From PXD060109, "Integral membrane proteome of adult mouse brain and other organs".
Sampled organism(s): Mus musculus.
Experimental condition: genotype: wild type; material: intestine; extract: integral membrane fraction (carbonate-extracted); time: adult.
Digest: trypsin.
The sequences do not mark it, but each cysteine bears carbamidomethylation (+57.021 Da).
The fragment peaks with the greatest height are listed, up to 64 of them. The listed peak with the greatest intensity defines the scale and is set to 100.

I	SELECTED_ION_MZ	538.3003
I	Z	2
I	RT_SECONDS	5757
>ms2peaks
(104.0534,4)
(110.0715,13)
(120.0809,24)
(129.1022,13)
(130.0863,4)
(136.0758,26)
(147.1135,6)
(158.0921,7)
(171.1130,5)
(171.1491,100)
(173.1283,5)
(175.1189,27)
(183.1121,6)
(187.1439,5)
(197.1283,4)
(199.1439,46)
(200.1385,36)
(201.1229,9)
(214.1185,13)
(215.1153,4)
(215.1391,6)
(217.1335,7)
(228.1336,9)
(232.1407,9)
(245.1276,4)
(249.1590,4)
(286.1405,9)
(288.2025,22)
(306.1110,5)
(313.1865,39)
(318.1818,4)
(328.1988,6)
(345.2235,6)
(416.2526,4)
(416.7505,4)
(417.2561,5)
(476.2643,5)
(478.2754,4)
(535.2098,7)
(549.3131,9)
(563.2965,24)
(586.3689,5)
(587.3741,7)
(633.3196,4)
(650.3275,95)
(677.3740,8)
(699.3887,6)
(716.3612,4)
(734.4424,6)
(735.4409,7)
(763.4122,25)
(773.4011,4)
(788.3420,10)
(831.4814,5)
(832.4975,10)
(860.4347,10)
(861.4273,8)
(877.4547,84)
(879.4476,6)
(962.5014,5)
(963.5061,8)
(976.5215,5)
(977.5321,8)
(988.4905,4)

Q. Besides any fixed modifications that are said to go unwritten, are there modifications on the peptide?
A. No, nothing to report.

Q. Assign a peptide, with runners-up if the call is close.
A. VVNISSMLGR - 99%

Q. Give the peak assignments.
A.
104.0534: imm(M)
158.0921: y1-NH3
171.1130: int LG
171.1491: a2
173.1283: int IS-CO
175.1189: y1
183.1121: int IS-H2O
199.1439: b2
200.1385: int NI-CO
201.1229: int IS
214.1185: int VN
215.1153: y2-NH3
228.1336: int NI
232.1407: y2
306.1110: int SSM
313.1865: b3
328.1988: y3-NH3
345.2235: y3
476.2643: y4
563.2965: y5
650.3275: y6
763.4122: y7
860.4347: y8-NH3
877.4547: y8
976.5215: y9

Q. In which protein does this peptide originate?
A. D-beta-hydroxybutyrate dehydrogenase, mitochondrial (Bdh1, Q80XN0), residues 190 to 199.